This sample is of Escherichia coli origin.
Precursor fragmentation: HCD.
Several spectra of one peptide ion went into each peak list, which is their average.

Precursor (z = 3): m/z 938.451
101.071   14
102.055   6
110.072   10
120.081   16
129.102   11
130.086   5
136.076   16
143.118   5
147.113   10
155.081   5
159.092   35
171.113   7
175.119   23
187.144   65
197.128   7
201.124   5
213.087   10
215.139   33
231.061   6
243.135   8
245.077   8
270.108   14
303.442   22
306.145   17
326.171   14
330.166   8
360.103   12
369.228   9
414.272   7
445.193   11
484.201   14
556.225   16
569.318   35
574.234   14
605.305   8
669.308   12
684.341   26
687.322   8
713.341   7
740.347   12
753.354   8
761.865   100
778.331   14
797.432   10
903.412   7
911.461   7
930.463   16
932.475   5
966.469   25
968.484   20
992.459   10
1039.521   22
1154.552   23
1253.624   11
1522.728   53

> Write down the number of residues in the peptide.
The peptide is 26 residues long.

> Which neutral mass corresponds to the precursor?
The neutral mass is 2812.331 Da, from (m/z − 1.00728) × 3.

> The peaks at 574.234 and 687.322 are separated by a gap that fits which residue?
That is a gap of 113.088, so it matches leucine or isoleucine (L/I) (residue mass 113.084).

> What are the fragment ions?
102.055: imm E, 110.072: imm H, 136.076: imm Y, 155.081: int. PG, 159.092: imm W, 175.119: y1, 187.144: a2, 197.128: b2-18, 201.124: int. SI, 215.139: b2, 231.061: int. DD, 243.135: int. EL, 245.077: int. DE, 270.108: int. PGD, 306.145: int. AYA, 330.166: b3, 360.103: int. DDE, 445.193: b4, 484.201: int. PGDVD, 556.225: b5-18, 569.318: y5, 574.234: b5, 669.308: b6-18, 684.341: y6, 687.322: b6, 713.341: y14(2+), 740.347: b7-18, 753.354: y15-17(2+), 761.865: y15(2+), 797.432: y7, 903.412: b8-18, 911.461: y8, 968.484: y9, 992.459: b9, 1039.521: y10, 1154.552: y11, 1253.624: y12, 1522.728: y15

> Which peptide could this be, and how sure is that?
TLDDELAYALWPGDVDAGNIDGSIHR (confidence 99%)